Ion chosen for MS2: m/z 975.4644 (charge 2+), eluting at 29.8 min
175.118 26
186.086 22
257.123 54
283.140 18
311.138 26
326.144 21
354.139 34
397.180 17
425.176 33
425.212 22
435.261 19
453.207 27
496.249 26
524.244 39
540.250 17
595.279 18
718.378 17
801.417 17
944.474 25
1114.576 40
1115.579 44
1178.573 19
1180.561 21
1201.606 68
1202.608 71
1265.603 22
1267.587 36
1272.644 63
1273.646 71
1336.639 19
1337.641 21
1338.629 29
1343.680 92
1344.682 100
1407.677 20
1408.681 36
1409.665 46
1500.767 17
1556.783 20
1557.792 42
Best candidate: AANAGGVAASGLEM[+31.9898]TQNSIR - weak, 40% / something else - weak, 60%
What each peak is:
175.118 26 y1
186.086 22 int. AGG
257.123 54 b3
283.140 18 unknown
311.138 26 b4-17
326.144 21 unknown
354.139 34 unknown
397.180 17 unknown
425.176 33 b6-17
425.212 22 unknown
435.261 19 unknown
453.207 27 unknown
496.249 26 unknown
524.244 39 b7-17
540.250 17 unknown
595.279 18 b8-17
718.378 17 y6
801.417 17 unknown
944.474 25 unknown
1114.576 40 unknown
1115.579 44 unknown
1178.573 19 unknown
1180.561 21 y10
1201.606 68 unknown
1202.608 71 unknown
1265.603 22 unknown
1267.587 36 y11
1272.644 63 unknown
1273.646 71 unknown
1336.639 19 unknown
1337.641 21 unknown
1338.629 29 y12
1343.680 92 unknown
1344.682 100 unknown
1407.677 20 unknown
1408.681 36 unknown
1409.665 46 y13
1500.767 17 unknown
1556.783 20 unknown
1557.792 42 unknown

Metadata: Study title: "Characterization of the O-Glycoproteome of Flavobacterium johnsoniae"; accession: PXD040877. Organism(s): Flavobacterium johnsoniae UW101. Digestion of the proteins employed trypsin. The instrument used was Orbitrap Fusion Lumos.